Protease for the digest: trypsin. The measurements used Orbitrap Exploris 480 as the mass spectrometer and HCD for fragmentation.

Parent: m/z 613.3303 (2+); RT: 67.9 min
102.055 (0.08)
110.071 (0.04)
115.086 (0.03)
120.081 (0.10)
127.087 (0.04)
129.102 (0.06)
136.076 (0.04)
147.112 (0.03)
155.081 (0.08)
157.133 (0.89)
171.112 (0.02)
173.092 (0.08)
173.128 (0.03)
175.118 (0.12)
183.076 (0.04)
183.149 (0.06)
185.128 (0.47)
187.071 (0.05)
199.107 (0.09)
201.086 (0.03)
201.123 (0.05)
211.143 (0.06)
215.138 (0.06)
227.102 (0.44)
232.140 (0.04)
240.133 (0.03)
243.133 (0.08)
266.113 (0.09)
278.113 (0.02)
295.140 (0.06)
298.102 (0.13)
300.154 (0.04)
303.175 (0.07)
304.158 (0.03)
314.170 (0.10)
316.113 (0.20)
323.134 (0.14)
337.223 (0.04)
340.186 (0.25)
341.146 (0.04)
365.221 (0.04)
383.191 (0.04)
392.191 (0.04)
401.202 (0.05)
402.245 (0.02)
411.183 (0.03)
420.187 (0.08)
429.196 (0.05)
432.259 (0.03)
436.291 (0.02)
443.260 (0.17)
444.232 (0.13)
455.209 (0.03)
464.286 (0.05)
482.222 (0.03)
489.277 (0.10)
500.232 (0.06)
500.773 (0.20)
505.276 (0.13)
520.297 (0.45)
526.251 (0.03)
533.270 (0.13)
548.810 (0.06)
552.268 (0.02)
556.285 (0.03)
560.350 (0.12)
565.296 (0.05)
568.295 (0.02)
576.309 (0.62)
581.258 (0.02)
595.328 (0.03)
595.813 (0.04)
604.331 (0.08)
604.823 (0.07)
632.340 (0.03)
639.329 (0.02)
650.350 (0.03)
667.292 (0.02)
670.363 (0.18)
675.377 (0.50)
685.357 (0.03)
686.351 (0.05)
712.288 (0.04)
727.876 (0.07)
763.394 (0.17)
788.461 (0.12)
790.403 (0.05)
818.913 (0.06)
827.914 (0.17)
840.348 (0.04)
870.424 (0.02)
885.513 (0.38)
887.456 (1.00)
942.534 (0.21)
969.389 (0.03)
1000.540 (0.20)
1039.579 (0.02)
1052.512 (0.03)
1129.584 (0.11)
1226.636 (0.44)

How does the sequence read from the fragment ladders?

The neutral mass calculated from the precursor m/z 613.3303 and charge 2+ is 1224.646 Da.

y ladder (C-terminus first), start = water + proton (19.018):
y1 175.118: +156.100 = R
y2 232.140: +57.022 = G
y3 303.175: +71.035 = A
y4 402.245: +99.070 = V
y5 489.277: +87.032 = S
y6 576.309: +87.032 = S
y7 675.377: +99.068 = V
y8 788.461: +113.084 = L/I
y9 885.513: +97.052 = P
y10 942.534: +57.021 = G
y11 1039.579: +97.045 = P
Remainder from the last y ion to MH+: 186.07 = a gap consistent with W, or A + D, or E + G

b series, reading in from the N-terminus, initial value a proton (1.007):
b 187.071: +186.064 = a gap consistent with W, or A + D, or E + G
b 341.146: +154.075 = a gap consistent with G + P
b 650.350: +309.204 = residues not identified by this step

Together the steps give <gap 186.064>PGPLVSSVAGR, with each open stretch written as its mass. Read L as L or I.

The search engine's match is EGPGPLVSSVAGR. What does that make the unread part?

186.064 = EG (calculated 186.064)
Whole peptide: calculated 1224.646 Da, measured 1224.646.

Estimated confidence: almost certain, 99%
Assignments: a1 (102.06), y1 (175.12), b2 (187.07), y2 (232.14), b3-H2O (266.11), y3 (303.18), b4-H2O (323.13), b4 (341.15), y4 (402.25), b5-H2O (420.19), y9++ (443.26), internal PGPLV (464.29), y5 (489.28), y11++ (520.30), b6-H2O (533.27), y12++ (548.81), y6 (576.31), b7-H2O (632.34), b7 (650.35), y7 (675.38), y8 (788.46), y9 (885.51), y10 (942.53), y11 (1039.58)
Apparently also in the isolation window: ALEADLPELPDDKKER/3 at m/z 613.66, with b2 (185.13), b3 (314.17), y3 (432.26), b5 (500.23), y4 (560.35), y6 (790.40), y7 (887.46), y8 (1000.54), y9 (1129.58), y10 (1226.64)